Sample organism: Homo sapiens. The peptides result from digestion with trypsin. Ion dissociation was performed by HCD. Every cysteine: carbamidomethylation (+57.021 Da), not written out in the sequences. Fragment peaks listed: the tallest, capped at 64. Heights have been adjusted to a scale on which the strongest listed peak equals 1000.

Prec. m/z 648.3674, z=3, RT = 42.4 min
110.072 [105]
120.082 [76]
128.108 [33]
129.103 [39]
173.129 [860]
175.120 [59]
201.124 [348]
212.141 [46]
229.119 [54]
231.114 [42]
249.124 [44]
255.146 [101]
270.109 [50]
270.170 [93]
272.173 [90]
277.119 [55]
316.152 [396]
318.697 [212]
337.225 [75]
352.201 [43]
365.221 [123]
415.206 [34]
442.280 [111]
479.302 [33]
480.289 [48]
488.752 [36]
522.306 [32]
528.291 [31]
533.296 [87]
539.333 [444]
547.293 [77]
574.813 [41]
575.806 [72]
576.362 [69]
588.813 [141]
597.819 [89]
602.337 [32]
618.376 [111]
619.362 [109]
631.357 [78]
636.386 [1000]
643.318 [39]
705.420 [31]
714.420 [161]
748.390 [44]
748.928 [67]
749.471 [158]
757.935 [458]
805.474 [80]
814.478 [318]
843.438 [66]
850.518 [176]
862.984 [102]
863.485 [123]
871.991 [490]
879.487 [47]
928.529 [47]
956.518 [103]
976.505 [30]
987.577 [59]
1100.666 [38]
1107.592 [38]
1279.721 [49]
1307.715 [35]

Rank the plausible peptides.
#1 SLDLSGNRLHTLPPGLPR (prob. 99%)

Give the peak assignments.
immonium H 110.07, a2 173.13, y1 175.12, b2 201.12, internal-LD 229.12, y2-NH3 255.15, y5++ 270.17, y2 272.17, b3 316.15, y6++ 318.70, internal-LHT 352.20, internal-LPPG 365.22, internal-SGNR 415.21, y4 442.28, y5-NH3 522.31, y5 539.33, b10++ 547.29, b11-H2O++ 588.81, b11++ 597.82, y6-NH3 619.36, y6 636.39, y13-H2O++ 705.42, y13++ 714.42, y14-H2O++ 748.93, y7 749.47, y14++ 757.94, y15-H2O++ 805.47, y15++ 814.48, b8 843.44, y8 850.52, y16-H2O++ 862.98, y16-NH3++ 863.49, y16++ 871.99, y17++ 928.53, b9 956.52, y9 987.58, y10 1100.67, a12 1279.72, b12 1307.72

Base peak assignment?
m/z 636.386 is labelled y6, which refers to the last 6 residues (PPGLPR), charge 1+.

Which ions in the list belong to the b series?
b2, b3, b8, b9, b10, b11 and b12.